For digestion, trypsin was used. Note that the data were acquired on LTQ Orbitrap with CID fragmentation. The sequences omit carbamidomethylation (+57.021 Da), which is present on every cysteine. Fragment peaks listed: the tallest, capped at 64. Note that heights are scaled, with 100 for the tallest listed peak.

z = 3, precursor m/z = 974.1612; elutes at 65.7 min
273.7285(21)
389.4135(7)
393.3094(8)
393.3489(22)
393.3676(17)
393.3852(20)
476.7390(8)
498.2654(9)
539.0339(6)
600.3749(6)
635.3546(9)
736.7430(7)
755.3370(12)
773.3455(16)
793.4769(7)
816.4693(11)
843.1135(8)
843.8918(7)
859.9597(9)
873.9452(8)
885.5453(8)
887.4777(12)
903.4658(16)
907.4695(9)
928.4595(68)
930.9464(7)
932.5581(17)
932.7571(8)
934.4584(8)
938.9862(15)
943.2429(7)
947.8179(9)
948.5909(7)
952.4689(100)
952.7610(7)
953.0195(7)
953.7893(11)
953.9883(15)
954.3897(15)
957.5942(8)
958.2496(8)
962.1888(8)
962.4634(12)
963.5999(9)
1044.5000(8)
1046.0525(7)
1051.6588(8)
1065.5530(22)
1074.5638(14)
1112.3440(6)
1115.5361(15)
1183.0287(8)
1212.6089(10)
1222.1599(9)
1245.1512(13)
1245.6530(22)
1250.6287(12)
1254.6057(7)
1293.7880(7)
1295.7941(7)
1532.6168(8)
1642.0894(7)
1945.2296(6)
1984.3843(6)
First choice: TNDTPMIGTLAGANSLLNALPEEVIQHT
Match confidence: good, 90%
Alternatives: nothing close
Modifications: none
Chemical formula: C125H206N34O44S
Monoisotopic mass: 2919.4648 Da
Share of listed intensity explained: 37%
Cleavages seen: 9 of 27
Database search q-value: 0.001
Annotation:
  952.4689 y8
  1245.6530 y24(2+)+i
  1065.5530 y9
  903.4658 y17(2+)
  773.3455 b7
  938.9862 y18(2+)
  1115.5361 b11
  1074.5638 y21(2+)
  1245.1512 y24(2+)
  1250.6287 y11
  755.3370 b7-H2O
  498.2654 y4
  1044.5000 b10
  476.7390 y8(2+)
  934.4584 y8-H2O
  1046.0525 y20(2+)